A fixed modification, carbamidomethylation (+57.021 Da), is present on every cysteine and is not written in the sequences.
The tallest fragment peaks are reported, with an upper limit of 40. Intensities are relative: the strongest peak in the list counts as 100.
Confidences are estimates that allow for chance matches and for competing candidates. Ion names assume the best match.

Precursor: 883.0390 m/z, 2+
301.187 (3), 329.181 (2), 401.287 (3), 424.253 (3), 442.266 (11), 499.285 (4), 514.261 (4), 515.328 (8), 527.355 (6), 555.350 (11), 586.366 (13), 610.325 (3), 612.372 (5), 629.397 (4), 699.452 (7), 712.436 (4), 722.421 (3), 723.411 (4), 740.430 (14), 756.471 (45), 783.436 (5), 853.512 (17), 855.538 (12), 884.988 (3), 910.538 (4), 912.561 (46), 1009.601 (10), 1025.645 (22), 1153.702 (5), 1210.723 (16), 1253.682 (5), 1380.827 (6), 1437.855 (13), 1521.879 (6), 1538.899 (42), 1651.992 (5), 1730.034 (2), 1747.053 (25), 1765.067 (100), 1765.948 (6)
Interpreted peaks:
1765.07 → p
912.56 → y9
756.47 → y7
1538.90 → y16
1025.65 → y10
853.51 → b9
1210.72 → y12
740.43 → b8
1437.86 → y15
586.37 → y5
855.54 → y8
442.27 → b5
555.35 → b6
1009.60 → b11
515.33 → y4
699.45 → y6
527.36 → a6
1521.88 → y16-NH3
1380.83 → y14
612.37 → b7
1651.99 → y17
1153.70 → y11
910.54 → b10
712.44 → a8
424.25 → b5-H2O
722.42 → b8-H2O
401.29 → y3
329.18 → ITGG internal
Call: LITGGLGQLGVGLANLLR
Estimated probability: 0.99
Molecular formula: C79H141N23O22 | Theoretical neutral mass: 1764.0622 Da | Precursor error: +0.7 ppm | Intensity explained: 87% | Protein match: L-threonine 3-dehydrogenase, mitochondrial (Tdh, Q8K3F7) | Organism: Mus musculus | Observed mass: 1764.063 Da | Peptide ends: one end was not made by the enzyme | Stretches of unproven order: L16-R18

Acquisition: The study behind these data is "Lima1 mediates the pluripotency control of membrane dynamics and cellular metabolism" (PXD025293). This one is from Mus musculus. Sample details: treatment: proximity-dependent biotinylation of Lima1 interactors; extract: anti-biotin antibody enrichment of biotinylated peptides. Proteolytic enzyme: trypsin. Recorded on timsTOF Pro. Peaks come from MaxQuant's processed lists, in which most multiply charged fragments are given as 1+.